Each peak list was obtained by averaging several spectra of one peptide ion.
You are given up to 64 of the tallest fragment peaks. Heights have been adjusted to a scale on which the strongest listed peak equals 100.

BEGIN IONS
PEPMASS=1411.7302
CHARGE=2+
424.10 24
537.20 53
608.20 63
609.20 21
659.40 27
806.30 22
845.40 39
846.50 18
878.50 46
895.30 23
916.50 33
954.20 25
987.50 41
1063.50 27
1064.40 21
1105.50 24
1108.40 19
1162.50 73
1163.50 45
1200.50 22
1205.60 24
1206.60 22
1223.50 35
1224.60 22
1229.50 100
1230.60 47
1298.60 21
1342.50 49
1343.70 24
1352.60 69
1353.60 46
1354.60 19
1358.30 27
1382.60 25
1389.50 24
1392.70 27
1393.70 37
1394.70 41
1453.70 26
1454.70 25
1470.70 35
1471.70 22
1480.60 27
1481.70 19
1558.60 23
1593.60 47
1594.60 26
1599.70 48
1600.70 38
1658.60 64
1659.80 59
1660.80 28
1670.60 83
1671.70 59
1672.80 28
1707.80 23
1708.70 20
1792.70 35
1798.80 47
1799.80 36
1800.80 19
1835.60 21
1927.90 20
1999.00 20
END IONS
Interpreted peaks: 659.40 y7; 845.40 y9; 916.50 y10; 987.50 y11; 1229.50 y13; 1342.50 y14; 1470.70 y15; 1599.70 y16; 1670.60 y17; 1798.80 y18; 1927.90 y19; 1999.00 y20; 1108.40 y22^2; 1200.50 y24^2; 424.10 b4; 537.20 b5; 608.20 b6; 895.30 b9; 1223.50 b12; 1352.60 b13; 1480.60 b14; 1593.60 b15; 1707.80 b16; 1453.70 y15-NH3; 806.30 b8-H2O; 1205.60 b12-H2O; 609.20 b6 M+1; 846.50 y9 M+1; 1206.60 b12-H2O M+1; 1224.60 b12 M+1; 1230.60 y13 M+1; 1343.70 y14 M+1; 1353.60 b13 M+1; 1454.70 y15-NH3 M+1; 1471.70 y15 M+1; 1481.70 b14 M+1; 1594.60 b15 M+1; 1600.70 y16 M+1; 1671.70 y17 M+1; 1708.70 b16 M+1; 1799.80 y18 M+1
Peptide call: Q(pyro)AQILASEAEKAEQINQAAGEASAVLAK (99%)
Elemental formula: C120H200N34O44
Theoretical neutral mass: 2821.4458 Da
Intensity explained: 66%
Organism: Rattus norvegicus
Residues whose order the peaks leave open: Q1-I4, S7-E8, G20-E21, A22-K28

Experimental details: Sample organism: Rattus norvegicus. MS/MS fragmentation: CID. The fragment scans are low resolution (about ±0.5 m/z).